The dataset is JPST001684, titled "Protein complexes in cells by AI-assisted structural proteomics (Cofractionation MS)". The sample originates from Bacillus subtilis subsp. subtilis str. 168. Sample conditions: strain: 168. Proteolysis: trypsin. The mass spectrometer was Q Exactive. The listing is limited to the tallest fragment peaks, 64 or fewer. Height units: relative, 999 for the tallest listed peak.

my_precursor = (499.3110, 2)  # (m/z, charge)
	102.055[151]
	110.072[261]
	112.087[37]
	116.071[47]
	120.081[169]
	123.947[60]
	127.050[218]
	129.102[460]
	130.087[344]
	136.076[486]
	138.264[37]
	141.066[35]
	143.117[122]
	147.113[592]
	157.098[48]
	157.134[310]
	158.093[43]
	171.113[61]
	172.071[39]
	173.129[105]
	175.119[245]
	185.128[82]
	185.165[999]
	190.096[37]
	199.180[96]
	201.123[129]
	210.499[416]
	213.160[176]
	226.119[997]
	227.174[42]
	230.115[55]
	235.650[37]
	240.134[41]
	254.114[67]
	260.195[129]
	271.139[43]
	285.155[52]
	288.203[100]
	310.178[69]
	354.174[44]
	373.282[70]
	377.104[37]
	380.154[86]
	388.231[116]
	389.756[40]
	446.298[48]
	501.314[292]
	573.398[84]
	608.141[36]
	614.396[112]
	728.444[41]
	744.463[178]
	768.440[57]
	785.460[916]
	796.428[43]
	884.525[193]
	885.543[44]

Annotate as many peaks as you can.
175.119,y1
388.231,y3
501.314,y4
614.396,y5
728.444,y6
785.460,y7
884.525,y8
213.160,b2
158.093,y1-17
768.440,y7-17
185.165,a2
271.139,internal-VGN
285.155,internal-GNL
112.087,imm(R-17)

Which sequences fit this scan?
IVGNLIVNR
Est. probability: 99%

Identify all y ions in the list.
y1, y3, y4, y5, y6, y7 and y8.

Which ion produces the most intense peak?
m/z 185.165 is labelled a2, which refers to the first 2 residues (IV), charge 1+, minus CO.

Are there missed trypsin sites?
Zero.